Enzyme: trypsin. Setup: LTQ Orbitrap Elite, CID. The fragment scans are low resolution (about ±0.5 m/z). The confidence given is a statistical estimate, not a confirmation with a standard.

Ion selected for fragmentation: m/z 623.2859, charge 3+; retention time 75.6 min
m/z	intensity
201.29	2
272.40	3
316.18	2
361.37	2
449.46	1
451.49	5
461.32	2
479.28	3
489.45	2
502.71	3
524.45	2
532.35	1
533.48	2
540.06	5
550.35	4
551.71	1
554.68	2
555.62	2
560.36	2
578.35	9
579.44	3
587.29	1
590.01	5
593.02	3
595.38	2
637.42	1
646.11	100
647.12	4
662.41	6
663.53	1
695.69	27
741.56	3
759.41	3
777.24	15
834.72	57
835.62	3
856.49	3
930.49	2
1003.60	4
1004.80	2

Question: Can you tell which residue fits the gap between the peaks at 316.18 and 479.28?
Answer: A gap of 163.10 fits tyrosine (Y), residue mass 163.06.

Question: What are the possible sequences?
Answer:
1. AEDYVPDRFLGEDGER, 99%

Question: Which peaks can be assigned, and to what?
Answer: 646.11 = y11(2+); 834.72 = y14(2+); 695.69 = y12(2+); 777.24 = y13(2+); 578.35 = b5; 662.41 = y6; 540.06 = y9(2+); 550.35 = a5; 479.28 = b4; 579.44 = b5 M+1; 316.18 = b3; 663.53 = y6 M+1